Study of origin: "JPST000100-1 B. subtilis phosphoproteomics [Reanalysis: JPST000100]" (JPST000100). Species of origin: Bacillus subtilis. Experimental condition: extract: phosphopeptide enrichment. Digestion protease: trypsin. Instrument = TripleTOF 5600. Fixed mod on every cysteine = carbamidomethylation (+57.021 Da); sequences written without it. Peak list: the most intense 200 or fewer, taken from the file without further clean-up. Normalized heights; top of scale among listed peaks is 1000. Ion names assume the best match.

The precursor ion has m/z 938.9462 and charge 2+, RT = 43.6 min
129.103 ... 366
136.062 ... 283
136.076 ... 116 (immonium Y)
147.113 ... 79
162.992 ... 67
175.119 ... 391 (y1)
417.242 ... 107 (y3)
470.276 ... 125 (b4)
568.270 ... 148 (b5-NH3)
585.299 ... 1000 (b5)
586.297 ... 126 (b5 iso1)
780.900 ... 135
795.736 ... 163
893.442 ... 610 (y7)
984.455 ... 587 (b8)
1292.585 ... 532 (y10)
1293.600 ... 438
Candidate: RAIEDHFDYSPELER
Posterior probability: 0.90
Modified residues: none
Formula: C82H121N23O28
Calculated mass: 1875.8751 Da
Error: +1.4 ppm
Intensity explained: 71%
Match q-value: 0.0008
Source protein: UTP--glucose-1-phosphate uridylyltransferase (gtaB, Q05852)
Position in protein: 62-76
Species: Bacillus subtilis
Neutral mass: 1875.878 Da